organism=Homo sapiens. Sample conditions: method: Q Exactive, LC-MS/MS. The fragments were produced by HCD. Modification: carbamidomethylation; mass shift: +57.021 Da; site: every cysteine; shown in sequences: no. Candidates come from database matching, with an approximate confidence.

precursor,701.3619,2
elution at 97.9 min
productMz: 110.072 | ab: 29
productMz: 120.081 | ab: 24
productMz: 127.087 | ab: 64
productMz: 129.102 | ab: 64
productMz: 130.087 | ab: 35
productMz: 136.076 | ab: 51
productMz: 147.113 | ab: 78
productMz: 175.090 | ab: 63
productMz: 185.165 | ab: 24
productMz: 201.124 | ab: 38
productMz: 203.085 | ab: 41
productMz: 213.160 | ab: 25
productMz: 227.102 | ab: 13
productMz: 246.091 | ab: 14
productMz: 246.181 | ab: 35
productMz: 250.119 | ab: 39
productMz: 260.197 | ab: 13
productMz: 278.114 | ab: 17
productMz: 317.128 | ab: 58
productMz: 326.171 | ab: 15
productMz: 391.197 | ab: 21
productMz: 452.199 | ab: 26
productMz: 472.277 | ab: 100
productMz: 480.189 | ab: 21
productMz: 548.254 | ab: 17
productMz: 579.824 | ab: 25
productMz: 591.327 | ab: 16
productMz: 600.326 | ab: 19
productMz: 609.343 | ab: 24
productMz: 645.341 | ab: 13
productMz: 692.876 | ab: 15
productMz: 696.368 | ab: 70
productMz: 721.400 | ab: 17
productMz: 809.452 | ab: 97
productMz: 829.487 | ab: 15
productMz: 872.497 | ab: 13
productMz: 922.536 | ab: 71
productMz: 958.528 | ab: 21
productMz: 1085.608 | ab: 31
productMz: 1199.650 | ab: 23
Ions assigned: y1 147.113, y2 246.181, y4 472.277, y6 696.368, y7 809.452, y8 922.536, y9 1085.608, y10 1199.650, y10++ 600.326, b2 203.085, b3 317.128, b4 480.189, y1-H2O 129.102, y1-NH3 130.087, y5-H2O 591.327, a2 175.090, a4 452.199, int(LS) 201.124, int(PE) 227.102, int(MN) 246.091, int(NY-CO) 250.119, int(NY) 278.114, int(PEV) 326.171, int(NYL) 391.197, imm. H 110.072, imm. Y 136.076
Candidate sequences: {"AMNYLLSHPEVK": "99%"}
Molecular formula: C63H100N16O18S | Monoisotopic mass: 1400.7122 Da | Error: -2.1 ppm | Bonds covered: 8 of 11 | Protein's organism: Homo sapiens | Precursor neutral mass: 1400.709 Da | Order not shown by the fragments: A1-M2, S7-H8, P9-E10